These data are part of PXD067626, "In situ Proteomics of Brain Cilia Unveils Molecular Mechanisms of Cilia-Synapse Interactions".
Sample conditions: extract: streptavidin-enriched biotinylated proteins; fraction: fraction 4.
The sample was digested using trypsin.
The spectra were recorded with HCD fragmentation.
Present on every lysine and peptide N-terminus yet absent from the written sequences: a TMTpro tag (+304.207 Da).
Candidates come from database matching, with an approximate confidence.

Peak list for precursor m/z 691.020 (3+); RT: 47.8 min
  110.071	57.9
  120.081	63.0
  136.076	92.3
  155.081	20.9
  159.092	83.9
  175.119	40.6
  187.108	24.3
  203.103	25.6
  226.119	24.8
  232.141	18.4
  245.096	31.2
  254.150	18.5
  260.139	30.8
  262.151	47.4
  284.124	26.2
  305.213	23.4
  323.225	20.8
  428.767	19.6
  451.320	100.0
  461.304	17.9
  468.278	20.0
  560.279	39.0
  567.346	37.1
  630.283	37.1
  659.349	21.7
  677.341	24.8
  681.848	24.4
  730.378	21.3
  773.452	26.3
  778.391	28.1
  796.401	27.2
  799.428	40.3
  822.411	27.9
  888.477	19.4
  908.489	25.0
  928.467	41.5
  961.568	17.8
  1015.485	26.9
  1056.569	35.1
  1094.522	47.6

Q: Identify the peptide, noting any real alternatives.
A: YVM(diox)GNNPADLLAVDSR, 90%

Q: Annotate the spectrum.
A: 136.08 -> immonium Y, 1094.52 -> b7-H2O, 262.15 -> y2, 175.12 -> y1, 567.35 -> b2, 1056.57 -> y10, 1015.49 -> b6, 773.45 -> y7, 284.12 -> internal PAD, 305.21 -> tag ion, 730.38 -> b3, 468.28 -> b1, 888.48 -> y8